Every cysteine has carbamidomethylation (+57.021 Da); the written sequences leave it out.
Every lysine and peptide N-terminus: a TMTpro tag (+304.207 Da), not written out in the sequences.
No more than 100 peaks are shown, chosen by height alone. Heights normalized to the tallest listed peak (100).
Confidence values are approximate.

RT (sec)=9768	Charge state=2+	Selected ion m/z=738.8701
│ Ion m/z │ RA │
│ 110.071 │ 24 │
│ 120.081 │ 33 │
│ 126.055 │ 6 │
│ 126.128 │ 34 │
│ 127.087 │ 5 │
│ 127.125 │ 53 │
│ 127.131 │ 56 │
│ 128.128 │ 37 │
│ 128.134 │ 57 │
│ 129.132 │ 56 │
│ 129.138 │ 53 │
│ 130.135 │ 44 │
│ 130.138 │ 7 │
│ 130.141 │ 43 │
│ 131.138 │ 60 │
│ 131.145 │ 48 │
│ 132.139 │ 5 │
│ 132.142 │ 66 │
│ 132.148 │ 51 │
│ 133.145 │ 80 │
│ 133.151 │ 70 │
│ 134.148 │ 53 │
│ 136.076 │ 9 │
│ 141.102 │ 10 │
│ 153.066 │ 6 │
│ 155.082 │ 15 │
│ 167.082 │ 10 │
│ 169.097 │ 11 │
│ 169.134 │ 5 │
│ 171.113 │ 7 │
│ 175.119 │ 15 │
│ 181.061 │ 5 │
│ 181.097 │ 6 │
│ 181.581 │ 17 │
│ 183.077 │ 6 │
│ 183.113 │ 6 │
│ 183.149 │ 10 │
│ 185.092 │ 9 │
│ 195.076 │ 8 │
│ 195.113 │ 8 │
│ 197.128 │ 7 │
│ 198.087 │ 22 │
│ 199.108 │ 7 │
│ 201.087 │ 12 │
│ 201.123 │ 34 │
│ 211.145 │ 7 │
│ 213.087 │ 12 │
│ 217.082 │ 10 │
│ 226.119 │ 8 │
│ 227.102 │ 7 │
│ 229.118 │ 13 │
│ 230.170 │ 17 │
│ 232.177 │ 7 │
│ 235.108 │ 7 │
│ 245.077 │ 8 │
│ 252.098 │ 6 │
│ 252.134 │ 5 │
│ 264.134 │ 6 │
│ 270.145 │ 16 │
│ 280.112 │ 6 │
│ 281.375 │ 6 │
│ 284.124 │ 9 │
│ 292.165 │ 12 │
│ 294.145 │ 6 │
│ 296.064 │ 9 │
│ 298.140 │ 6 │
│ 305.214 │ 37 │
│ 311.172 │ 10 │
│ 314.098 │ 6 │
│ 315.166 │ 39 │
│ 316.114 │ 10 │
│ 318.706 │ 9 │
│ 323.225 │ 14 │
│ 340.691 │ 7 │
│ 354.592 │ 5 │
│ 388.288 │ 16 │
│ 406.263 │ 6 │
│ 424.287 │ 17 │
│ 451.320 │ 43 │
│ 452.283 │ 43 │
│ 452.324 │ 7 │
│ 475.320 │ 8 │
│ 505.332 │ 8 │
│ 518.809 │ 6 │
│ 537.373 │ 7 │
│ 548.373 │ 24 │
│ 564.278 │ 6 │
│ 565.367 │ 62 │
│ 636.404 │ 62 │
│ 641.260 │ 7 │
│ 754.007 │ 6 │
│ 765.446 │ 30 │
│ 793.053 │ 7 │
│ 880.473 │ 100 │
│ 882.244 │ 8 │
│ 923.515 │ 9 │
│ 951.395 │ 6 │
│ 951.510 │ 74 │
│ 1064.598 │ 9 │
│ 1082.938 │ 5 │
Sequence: FLAEDALNT(ph)V (0.99)
Mods: phosphorylation on T9; Share of listed intensity explained: 69%; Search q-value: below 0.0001; Observed mass: 1475.726 Da
Explained peaks: F immonium 120.081, reporter 126.128, reporter 127.125, reporter 127.131, reporter 128.128, reporter 128.134, reporter 129.132, reporter 129.138, reporter 130.135, reporter 130.138, reporter 130.141, reporter 131.138, reporter 131.145, reporter 132.139, reporter 132.142, reporter 132.148, reporter 133.145, reporter 133.151, reporter 134.148, y2-98 201.123, cleaved tag 305.214, y3-98 315.166, internal-AED 316.114, a1 424.287, b1 452.283, a2 537.373, b2 565.367, b3 636.404, b4 765.446, b5 880.473, a6 923.515, b6 951.510, b7 1064.598

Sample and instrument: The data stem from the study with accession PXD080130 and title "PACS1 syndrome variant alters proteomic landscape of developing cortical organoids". The sample was taken from Homo sapiens. Sample conditions: material: cortical organoids. Digest: trypsin. Note that the data were acquired on Orbitrap Fusion Lumos with HCD fragmentation.